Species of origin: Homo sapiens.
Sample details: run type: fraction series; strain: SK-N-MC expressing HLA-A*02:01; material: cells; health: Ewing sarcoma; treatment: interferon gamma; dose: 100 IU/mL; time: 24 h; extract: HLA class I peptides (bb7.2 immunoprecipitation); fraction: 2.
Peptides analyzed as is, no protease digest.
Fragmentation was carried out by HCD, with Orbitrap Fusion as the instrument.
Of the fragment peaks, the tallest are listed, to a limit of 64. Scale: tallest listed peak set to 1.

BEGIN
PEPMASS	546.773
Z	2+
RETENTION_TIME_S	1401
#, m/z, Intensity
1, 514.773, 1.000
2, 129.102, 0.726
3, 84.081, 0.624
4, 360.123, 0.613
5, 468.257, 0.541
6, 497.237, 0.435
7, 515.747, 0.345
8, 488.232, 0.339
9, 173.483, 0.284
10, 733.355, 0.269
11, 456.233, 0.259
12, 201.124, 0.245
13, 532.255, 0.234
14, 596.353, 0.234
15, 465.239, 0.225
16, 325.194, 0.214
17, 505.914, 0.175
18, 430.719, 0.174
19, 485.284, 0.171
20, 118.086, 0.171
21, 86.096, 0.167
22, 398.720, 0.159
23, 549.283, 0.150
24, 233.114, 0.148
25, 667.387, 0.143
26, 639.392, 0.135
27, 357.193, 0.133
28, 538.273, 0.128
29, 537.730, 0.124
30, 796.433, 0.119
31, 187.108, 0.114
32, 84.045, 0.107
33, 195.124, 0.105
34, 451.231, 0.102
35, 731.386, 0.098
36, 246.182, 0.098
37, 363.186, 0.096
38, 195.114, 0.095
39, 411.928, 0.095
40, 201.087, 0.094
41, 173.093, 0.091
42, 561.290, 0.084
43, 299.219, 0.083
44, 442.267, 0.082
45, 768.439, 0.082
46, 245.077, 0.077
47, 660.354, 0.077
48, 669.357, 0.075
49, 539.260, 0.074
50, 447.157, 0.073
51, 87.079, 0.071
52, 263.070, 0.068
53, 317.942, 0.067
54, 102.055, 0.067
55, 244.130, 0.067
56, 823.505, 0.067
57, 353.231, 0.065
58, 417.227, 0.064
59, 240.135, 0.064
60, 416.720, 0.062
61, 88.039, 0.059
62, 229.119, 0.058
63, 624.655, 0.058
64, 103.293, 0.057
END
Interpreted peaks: 118.086 y1 +V, 233.114 y2 +D, 561.290 y5 +KAE, 417.227 b3 +RM[Oxidation]I, 532.255 b4 +D, 660.354 b5 +K, 731.386 b6 +A, 430.719 b7++ +E, 488.232 b8++ +D, 353.231 b3-CH4SO, 468.257 b4-CH4SO, 596.353 b5-CH4SO, 667.387 b6-CH4SO, 357.193 b6-H2O++, 796.433 b7-CH4SO, 514.773 precursor-CH4SO++, 84.045 imm(E-H2O), 84.081 imm(K-NH3), 86.096 imm(L/I), 88.039 imm(D), 102.055 imm(E)
Putative IDs:
1. RM[Oxidation]IDKAEDV: 90%
Chemical formula: C44H77N13O17S
Calculated monoisotopic mass: 1091.5281 Da
Intensity explained: 41%
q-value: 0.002
Source protein: Patatin-like phospholipase domain-containing protein 6 (PNPLA6, Q8IY17)
Protein positions: 562-570
Organism: Homo sapiens
Measured neutral mass: 1091.531 Da
Residues whose order the peaks leave open: R1-I3